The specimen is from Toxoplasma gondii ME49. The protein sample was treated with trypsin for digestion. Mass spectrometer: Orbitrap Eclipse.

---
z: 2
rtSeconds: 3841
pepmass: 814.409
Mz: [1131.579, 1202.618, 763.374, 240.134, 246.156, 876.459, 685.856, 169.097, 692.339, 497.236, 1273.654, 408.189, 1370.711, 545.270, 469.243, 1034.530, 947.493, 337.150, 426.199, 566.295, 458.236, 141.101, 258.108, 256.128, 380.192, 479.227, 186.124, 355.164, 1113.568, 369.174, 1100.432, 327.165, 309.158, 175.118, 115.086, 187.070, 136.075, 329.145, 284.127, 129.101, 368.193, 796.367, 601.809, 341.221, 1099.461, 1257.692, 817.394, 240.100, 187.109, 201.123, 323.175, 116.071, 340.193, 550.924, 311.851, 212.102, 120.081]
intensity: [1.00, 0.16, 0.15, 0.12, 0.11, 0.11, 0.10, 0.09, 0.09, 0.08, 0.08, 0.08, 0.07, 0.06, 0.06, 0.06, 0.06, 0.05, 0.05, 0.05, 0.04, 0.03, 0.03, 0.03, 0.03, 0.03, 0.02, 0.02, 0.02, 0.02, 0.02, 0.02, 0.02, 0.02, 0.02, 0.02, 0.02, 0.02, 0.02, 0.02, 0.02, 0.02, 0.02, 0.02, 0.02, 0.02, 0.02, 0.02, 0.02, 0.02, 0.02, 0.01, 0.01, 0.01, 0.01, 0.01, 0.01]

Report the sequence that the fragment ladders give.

The precursor, m/z 814.409 with charge state 2+, has neutral mass 1626.803 Da.

y series from the C-terminal end, starting value H2O + H+ (19.018):
y1 175.118: +156.100 = R
y2 246.156: +71.038 = A
y4 458.236: +212.080 = a gap that may be D + P (this step gives no order)
y5 545.270: +87.034 = S
y6 692.339: +147.069 = F
y7 763.374: +71.035 = A
y8 876.459: +113.085 = L/I
y9 947.493: +71.034 = A
y10 1034.530: +87.037 = S
y11 1131.579: +97.049 = P
y12 1202.618: +71.039 = A
y13 1273.654: +71.036 = A
y14 1370.711: +97.057 = P
Going from the last y ion to the whole peptide (MH+): 257.10 = a gap that may be A + W, or C(+57.02) + P, or E + Q (this step gives no order)

From the N-terminus, the b series, with one proton (1.007) as its origin:
b? 187.070: +186.063 = a gap that may be W, or A + D, or E + G (this step gives no order)
b? 258.108: +71.038 = A
b? 355.164: +97.056 = P
b? 426.199: +71.035 = A
b? 497.236: +71.037 = A

That gives {186.063}APAAPSALAFS{212.080}AR; these steps do not settle the rest. Mass does not tell L from I, so L stands for either.

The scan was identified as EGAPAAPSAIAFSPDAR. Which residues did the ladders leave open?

EG weighs 186.064, for the gap of 186.063.
PD weighs 212.080, for the gap of 212.080.
The whole peptide comes to 1626.800 Da, against 1626.803 measured.

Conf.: 99%
Ion assignments:
120.081 → Imm-F
141.101 → int AP-CO
169.097 → int AP
175.118 → y1+
187.070 → b2+
240.100 → b3-H2O+
240.134 → int APA
246.156 → y2+
256.128 → int APS
258.108 → b3+
284.127 → int PDA
327.165 → a4+
337.150 → b4-H2O+
355.164 → b4+
408.189 → b5-H2O+
426.199 → b5+
458.236 → y4+
469.243 → a6+
479.227 → b6-H2O+
497.236 → b6+
545.270 → y5+
566.295 → y11++
601.809 → y12++
685.856 → y14++
692.339 → y6+
763.374 → y7+
876.459 → y8+
947.493 → y9+
1034.530 → y10+
1113.568 → y11-H2O+
1131.579 → y11+
1202.618 → y12+
1273.654 → y13+
1370.711 → y14+